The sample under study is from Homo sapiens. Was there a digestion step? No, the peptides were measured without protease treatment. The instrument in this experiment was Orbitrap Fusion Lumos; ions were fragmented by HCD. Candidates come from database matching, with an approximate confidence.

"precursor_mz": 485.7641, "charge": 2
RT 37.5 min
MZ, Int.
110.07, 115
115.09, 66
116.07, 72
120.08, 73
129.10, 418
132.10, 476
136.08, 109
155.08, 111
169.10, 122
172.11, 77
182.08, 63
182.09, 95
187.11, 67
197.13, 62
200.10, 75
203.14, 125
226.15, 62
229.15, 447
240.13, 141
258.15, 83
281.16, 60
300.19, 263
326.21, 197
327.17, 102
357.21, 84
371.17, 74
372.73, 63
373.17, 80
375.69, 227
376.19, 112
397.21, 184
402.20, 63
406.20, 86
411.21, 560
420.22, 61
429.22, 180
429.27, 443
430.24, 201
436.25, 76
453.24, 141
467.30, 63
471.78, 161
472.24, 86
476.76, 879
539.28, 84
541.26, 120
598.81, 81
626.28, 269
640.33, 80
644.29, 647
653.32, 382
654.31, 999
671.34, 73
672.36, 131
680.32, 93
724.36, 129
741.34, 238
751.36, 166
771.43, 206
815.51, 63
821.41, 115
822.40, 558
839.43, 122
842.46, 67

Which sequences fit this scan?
{"QAVKEDPAL": "high, 99%"}

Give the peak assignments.
132.10: y(1)
169.10: int(PA)
172.11: a(2)
182.09: b(2)-H2O
200.10: b(2)
203.14: y(2)
240.13: int(KE-H2O)
258.15: int(KE)
281.16: b(3)-H2O
300.19: y(3)
327.17: b(6)-H2O^2
357.21: int(VKE)
373.17: int(KED)
375.69: b(7)-H2O^2
376.19: b(7)-NH3^2
411.21: b(8)-H2O^2
420.22: b(8)^2
472.24: int(VKED)
476.76: precursor-H2O^2
539.28: b(5)-NH3
653.32: b(6)-H2O
654.31: b(6)-NH3
671.34: b(6)
672.36: y(6)
751.36: b(7)-NH3
771.43: y(7)
821.41: b(8)-H2O
822.40: b(8)-NH3
839.43: b(8)
842.46: y(8)

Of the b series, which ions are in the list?
b2, b6 and b8.

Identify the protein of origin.
Microtubule-associated serine/threonine-protein kinase 2 (MAST2, Q6P0Q8), residues 1733 to 1741.

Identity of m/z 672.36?
m/z 672.36 = y(6); the last 6 residues (KEDPAL), charge 1+.

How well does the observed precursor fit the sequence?
The mass error is +0.6 ppm, as the calculated m/z is 485.7638.